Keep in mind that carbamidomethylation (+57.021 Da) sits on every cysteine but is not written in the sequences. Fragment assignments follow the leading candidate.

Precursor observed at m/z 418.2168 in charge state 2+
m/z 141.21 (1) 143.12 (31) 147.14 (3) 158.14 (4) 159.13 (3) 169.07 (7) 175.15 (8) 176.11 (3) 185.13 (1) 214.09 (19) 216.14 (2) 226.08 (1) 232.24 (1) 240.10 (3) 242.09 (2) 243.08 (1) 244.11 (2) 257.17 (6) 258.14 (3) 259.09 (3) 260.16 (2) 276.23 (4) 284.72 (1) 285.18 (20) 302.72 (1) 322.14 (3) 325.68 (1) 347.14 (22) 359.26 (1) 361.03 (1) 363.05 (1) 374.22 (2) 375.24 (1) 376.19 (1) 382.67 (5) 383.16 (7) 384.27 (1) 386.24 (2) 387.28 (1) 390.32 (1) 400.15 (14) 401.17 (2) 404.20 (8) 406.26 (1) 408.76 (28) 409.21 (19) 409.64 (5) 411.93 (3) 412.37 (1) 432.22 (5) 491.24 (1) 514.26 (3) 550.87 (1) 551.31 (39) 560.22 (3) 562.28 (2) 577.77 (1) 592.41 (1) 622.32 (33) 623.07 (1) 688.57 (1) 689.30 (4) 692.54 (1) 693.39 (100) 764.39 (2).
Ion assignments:
  693.39 y6
  551.31 y4
  622.32 y5
  143.12 b2
  347.14 y6 2+
  285.18 b4
  214.09 b3
  409.21 p-H2O 2+
  404.20 y3
  257.17 a4
  432.22 b5
  689.30 b7
  276.23 y2
  147.14 y1
  259.09 y2-NH3
  560.22 b6
  386.24 y3-H2O
Suggested sequence: AAAAFQEK 99%
Theoretical neutral mass: 834.4236 Da
Mass error: -5.4 ppm
Bonds covered: 6 of 7
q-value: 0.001
From protein: CSC1/OSCA1-like cytosolic domain-containing protein (AB1Y20_010460, A0AB34IPL9)
Species: Prymnesium parvum
Neutral mass: 834.419 Da

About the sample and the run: Organism of origin: Prymnesium parvum. Sample conditions: strain: 12B1; material: lyophilized cell pellet; extract: tryptic peptides (urea/SDS lysate). Digestion: trypsin. Precursors were fragmented using CID; instrument: Orbitrap Fusion. Fragment masses are of low resolution, good to about 0.5 m/z.